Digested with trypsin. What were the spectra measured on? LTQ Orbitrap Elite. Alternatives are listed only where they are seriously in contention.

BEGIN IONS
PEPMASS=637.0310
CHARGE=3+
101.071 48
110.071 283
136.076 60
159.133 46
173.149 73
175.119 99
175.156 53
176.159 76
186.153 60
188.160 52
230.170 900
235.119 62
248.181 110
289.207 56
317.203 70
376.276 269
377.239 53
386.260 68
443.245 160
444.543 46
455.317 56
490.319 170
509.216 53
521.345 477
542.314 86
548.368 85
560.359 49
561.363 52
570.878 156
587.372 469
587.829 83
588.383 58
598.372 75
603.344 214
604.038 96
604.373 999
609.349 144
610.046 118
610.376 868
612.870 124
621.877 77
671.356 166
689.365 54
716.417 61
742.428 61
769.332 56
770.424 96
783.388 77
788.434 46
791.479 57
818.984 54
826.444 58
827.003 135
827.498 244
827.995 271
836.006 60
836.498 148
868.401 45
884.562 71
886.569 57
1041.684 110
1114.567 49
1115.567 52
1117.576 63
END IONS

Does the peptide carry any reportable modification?
Yes: a TMT 6/10/11-plex tag on the N-terminus, phosphorylation on S3, a TMT 6/10/11-plex tag on K8 and a TMT 6/10/11-plex tag on K11.

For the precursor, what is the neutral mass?
1908.071 Da [(m/z − 1.00728) × 3].

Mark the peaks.
376.276 = y1 +K[TMT6plex], 490.319 = y2 +N, 587.372 = y3 +P, 1041.684 = y5 +PK[TMT6plex], 521.345 = y5^2, 570.878 = y6^2 +V, 317.203 = b1 +[TMT6plex]-S, 769.332 = b5, 868.401 = b6 +V, 788.434 = y10-NH3^2, 443.245 = b3-H3PO4, 542.314 = b4-H3PO4, 671.356 = b5-H3PO4, 770.424 = b6-H3PO4, 612.870 = b8-H3PO4^2, 289.207 = a1, 604.373 = prec-H3PO4^3, 230.170 = cleaved tag

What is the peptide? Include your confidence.
[TMT6plex]-SGS[Phospho]VEVPK[TMT6plex]PNK[TMT6plex]
P(correct): 0.95

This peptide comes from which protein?
Nucleolar protein 1 (Nop2, D4ACW1), residues 57 to 67; number of other genes with the same peptide: 1.

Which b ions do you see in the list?
b1, b5 and b6.

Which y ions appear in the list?
y1, y2, y3, y5 and y6.

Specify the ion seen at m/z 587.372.
That peak, m/z 587.372, is y3: the last 3 residues (PNK), charge 1+.